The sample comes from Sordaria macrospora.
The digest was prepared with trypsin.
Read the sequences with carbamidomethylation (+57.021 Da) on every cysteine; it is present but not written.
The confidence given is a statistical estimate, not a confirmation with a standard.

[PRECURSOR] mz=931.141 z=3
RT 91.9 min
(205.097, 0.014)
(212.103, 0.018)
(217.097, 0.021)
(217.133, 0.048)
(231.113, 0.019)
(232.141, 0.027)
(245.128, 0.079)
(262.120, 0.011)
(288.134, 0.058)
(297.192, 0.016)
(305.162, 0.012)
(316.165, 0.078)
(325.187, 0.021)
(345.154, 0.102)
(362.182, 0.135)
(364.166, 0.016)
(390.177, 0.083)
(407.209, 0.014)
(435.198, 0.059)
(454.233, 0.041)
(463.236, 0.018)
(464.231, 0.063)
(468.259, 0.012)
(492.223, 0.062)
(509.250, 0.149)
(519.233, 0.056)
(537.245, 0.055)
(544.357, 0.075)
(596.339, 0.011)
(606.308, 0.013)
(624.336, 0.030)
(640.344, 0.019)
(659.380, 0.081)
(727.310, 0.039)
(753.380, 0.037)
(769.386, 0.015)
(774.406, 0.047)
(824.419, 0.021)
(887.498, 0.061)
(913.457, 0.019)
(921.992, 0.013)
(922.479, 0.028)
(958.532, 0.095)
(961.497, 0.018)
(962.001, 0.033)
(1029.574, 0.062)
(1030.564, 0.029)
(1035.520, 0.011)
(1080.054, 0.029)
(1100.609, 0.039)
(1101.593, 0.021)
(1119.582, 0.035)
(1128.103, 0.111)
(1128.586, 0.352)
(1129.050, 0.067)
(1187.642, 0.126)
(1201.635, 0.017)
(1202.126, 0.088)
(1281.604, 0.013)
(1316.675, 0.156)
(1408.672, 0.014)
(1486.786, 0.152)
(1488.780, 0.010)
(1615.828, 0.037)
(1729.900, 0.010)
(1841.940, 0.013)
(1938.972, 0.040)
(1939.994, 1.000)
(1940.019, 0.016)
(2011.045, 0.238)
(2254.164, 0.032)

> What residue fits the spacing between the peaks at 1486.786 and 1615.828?
The observed gap, 129.042, agrees with the residue mass of glutamate (E), 129.043.

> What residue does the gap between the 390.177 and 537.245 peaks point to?
The step is 147.068; phenylalanine (F) has residue mass 147.068 and matches it.

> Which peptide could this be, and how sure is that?
GGAGFFPFAPGGLEGIESAAALDDQLRK
Conf.: 99%

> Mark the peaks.
- 212.103: int. PGG
- 316.165: int. PFA
- 325.187: int. PGGL
- 362.182: a(5)
- 390.177: b(5)
- 454.233: int. PGGLE
- 463.236: int. FPFA
- 509.250: a(6)
- 519.233: b(6)-H2O
- 537.245: b(6)
- 544.357: y(4)
- 659.380: y(5)
- 774.406: y(6)
- 887.498: y(7)
- 913.457: y(18)-NH3^2+
- 921.992: y(18)^2+
- 958.532: y(8)
- 961.497: y(19)-H2O^2+
- 962.001: y(19)-NH3^2+
- 1029.574: y(9)
- 1100.609: y(10)
- 1119.582: y(22)-NH3^2+
- 1128.103: y(22)^2+
- 1187.642: y(11)
- 1201.635: y(23)^2+
- 1316.675: y(12)
- 1486.786: y(14)
- 1615.828: y(15)
- 1940.019: y(19)
- 2011.045: y(20)